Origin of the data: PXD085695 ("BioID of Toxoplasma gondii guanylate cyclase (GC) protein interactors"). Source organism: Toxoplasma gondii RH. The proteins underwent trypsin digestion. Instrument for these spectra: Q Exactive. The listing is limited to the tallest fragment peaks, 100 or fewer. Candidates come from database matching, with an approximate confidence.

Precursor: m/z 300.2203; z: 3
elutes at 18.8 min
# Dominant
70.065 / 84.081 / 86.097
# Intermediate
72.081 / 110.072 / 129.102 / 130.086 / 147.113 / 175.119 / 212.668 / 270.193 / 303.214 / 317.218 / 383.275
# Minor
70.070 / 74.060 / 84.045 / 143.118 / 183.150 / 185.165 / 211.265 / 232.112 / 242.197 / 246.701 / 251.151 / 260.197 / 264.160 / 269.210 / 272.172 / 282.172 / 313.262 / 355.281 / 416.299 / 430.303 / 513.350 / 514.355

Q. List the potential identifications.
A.
1) KKLVLGLK, probability 95%

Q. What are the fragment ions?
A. L/I immonium at 86.097 | K-NH3 immonium at 84.081 | y1 at 147.113 | b2²⁺ at 129.102 | V immonium at 72.081 | y3 at 317.218 | y1-NH3 at 130.086 | y4 at 430.303 | y2 at 260.197 | y1²⁺ at 74.060